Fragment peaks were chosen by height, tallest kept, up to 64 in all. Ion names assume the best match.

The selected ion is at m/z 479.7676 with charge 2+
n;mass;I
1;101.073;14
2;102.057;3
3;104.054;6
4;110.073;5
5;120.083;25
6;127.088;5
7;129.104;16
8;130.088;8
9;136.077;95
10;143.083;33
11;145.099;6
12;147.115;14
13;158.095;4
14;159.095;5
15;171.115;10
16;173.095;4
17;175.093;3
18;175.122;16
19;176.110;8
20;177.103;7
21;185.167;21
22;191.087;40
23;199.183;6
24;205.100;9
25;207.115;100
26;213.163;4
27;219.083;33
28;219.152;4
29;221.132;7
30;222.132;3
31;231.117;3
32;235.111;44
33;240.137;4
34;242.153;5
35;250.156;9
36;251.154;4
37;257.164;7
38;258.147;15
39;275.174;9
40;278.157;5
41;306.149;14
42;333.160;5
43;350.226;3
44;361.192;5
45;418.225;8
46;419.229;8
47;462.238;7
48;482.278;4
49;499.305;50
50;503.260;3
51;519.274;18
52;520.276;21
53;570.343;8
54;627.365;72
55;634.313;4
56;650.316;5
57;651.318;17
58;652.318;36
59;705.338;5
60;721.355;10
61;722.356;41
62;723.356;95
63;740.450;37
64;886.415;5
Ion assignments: M immonium (104.054), y1-NH3 (158.095), y1 (175.122), a2 (191.087), b2 (219.083), internal-IGA (242.153), y5++ (250.156), y5-NH3 (482.278), y5 (499.305), y6 (570.343), y7 (627.365), y8 (740.450)
Potential peptides:
1. SMIGAPGLGR: firm, 99%
Modifications: none
Elemental formula: C40H71N13O12S
Precursor error: +14.7 ppm
Bond coverage: 5 of 9
Specificity: one end was not made by the enzyme
Residues the ladder does not order: S1-M2, P6-G9

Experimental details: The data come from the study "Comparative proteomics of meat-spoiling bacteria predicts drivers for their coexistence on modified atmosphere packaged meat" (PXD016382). The peptides result from digestion with trypsin. Acquisition details: instrument Q Exactive HF-X, fragmentation HCD.